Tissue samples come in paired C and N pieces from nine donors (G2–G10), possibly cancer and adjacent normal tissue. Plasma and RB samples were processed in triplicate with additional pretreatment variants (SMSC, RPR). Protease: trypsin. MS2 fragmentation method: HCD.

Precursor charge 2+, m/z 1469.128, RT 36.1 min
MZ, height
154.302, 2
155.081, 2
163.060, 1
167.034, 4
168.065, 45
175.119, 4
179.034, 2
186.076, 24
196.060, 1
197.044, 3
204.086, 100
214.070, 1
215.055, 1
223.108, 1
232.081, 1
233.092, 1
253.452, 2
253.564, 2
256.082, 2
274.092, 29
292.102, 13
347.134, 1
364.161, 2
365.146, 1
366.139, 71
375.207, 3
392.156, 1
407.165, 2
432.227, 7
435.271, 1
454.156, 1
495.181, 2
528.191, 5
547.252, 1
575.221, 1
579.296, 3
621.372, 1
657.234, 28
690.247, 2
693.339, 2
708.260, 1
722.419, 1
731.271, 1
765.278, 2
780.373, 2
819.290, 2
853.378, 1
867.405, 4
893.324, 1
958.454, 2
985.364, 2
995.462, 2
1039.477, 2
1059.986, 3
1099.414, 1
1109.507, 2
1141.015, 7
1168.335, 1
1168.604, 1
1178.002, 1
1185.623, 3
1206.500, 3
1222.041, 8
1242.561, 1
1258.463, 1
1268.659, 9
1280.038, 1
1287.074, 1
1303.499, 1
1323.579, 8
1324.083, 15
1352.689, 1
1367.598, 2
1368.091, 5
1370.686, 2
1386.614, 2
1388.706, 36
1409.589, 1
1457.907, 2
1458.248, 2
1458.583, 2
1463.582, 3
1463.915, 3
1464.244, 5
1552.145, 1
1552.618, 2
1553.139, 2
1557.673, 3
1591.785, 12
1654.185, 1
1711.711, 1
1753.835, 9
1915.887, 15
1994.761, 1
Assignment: SYN(HexNAc4Hex4NeuAc1)VTSVLFR (0.90)
Theoretical neutral mass: 2936.2432 Da | Backbone bonds with an ion: 5 of 9 | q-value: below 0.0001 | Measured neutral mass: 2936.241 Da | Residues whose order the peaks leave open: S1-N3, S6-V7, L8-F9
Labelled peaks: [(168.065, "HexNAc-2H2O oxonium"), (175.119, "y1+"), (186.076, "HexNAc-H2O oxonium"), (204.086, "HexNAc oxonium"), (223.108, "a2+"), (233.092, "b2-H2O+"), (274.092, "NeuAc-H2O oxonium"), (292.102, "NeuAc oxonium"), (347.134, "b3-H2O+"), (365.146, "b3+"), (366.139, "HexHexNAc oxonium"), (435.271, "y3+"), (528.191, "Hex2HexNAc oxonium"), (547.252, "b5-H2O+"), (621.372, "y5+"), (657.234, "HexHexNAcNeuAc oxonium"), (722.419, "y6+"), (958.454, "Y4++"), (1039.477, "Y5++"), (1185.623, "Y0+"), (1388.706, "Y1+"), (1591.785, "Y2+"), (1753.835, "Y3+"), (1915.887, "Y4+")]